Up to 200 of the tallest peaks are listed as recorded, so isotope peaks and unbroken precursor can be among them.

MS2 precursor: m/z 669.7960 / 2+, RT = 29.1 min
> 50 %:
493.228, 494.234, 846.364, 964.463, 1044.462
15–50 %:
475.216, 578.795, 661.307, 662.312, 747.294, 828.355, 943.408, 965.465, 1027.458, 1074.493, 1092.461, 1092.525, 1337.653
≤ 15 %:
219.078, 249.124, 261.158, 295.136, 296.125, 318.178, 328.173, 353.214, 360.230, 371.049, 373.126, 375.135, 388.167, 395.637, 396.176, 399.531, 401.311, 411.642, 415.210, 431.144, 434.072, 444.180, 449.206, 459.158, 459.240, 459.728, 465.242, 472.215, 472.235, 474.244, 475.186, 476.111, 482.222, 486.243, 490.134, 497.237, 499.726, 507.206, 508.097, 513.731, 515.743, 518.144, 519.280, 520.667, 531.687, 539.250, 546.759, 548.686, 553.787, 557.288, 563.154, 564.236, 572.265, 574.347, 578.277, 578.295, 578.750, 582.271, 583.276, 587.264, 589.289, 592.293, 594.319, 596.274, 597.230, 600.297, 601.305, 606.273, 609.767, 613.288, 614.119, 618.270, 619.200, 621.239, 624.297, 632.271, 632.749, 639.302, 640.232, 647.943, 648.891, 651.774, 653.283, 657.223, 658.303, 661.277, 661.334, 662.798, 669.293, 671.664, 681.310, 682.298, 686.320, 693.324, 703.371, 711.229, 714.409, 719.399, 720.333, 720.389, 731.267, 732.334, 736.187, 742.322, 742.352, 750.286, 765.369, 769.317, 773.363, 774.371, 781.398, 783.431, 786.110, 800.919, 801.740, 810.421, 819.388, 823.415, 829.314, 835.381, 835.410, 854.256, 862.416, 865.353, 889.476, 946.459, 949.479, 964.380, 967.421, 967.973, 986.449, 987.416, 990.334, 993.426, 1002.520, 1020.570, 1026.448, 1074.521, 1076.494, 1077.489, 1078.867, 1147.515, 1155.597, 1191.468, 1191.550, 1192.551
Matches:
- DMQEDKVPTFE (confidence 0.99)
Mods: none
Theoretical neutral mass: 1337.5809 Da
Mass error: -2.6 ppm
Explained intensity: 44%
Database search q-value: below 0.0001
Source protein: Argininosuccinate lyase (argH, Q9A683)
Position in protein: 317-327
Neutral mass: 1337.577 Da
Cleavage: one end was not made by the enzyme
Order not shown by the fragments: D1-M2
Ion assignments:
a(2)	219.078
internal TF	249.124
b(3)	375.135
y(3)	396.176
b(8)++	472.215
internal EDKV	472.235
y(4)-H2O	475.216
y(4)	493.228
y(4) M+1	494.234
b(9)-H2O++	513.731
y(9)++	546.759
b(10)-H2O++	587.264
y(5)	592.293
b(10)++	596.274
b(5)	619.200
parent-NH3++	661.277
y(6)-NH3	703.371
y(6)	720.389
b(6)	747.294
b(7)-H2O	828.355
y(7)	835.410
b(7)	846.364
b(8)	943.408
y(8)-H2O	946.459
y(8)	964.463
y(8) M+1	965.465
b(9)-H2O	1026.448
b(9)-NH3	1027.458
b(9)	1044.462
y(9)-H2O	1074.521
y(9)	1092.525
b(10)	1191.550
b(10) M+1	1192.551

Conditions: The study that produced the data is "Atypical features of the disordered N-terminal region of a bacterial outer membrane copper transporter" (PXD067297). Taxonomy: Caulobacter vibrioides NA1000. The digestion used trypsin. Instrument for these spectra: timsTOF Pro.